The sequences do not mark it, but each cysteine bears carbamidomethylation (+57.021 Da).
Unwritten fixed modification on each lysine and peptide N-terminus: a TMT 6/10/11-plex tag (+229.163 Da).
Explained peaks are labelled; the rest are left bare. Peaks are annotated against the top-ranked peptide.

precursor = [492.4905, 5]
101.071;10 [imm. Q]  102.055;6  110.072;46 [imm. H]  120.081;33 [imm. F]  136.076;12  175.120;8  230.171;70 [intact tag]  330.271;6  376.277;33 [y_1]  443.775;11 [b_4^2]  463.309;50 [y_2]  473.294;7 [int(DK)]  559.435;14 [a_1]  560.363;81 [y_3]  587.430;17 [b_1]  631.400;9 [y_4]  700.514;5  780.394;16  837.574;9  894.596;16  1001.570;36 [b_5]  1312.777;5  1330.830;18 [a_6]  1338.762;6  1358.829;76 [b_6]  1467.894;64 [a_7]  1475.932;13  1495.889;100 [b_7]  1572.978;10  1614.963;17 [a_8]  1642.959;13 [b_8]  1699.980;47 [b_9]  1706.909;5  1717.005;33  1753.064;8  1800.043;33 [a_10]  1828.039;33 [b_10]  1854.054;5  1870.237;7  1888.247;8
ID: KPSDDKHFGQAPSK
Match probability: 0.99
Other possibilities: nothing close
PTMs: only the fixed ones; Molecular formula: C99[13C]16H184N24[15N]4O30; Theoretical neutral mass: 2457.4151 Da; Precursor mass error: +0.4 ppm; Explained intensity: 82%; Organism: Homo sapiens; Measured neutral mass: 2457.416 Da

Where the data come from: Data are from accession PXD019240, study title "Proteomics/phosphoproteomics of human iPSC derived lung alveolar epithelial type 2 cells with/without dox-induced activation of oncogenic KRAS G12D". The origin of the sample is Homo sapiens. Sample conditions: strain: iPSC line with NKX2-1 GFP and SFTPC tdTomato reporters; material: iPSC-derived alveolar epithelial type 2 cells; genotype: doxycycline-inducible KRAS G12D in AAVS1; extract: whole proteome; tmt mix: doxycycline vs vehicle. Digestion: trypsin. The experiment used Q Exactive HF-X as its mass spectrometer. Note that fragments of known charge are reported as if singly charged.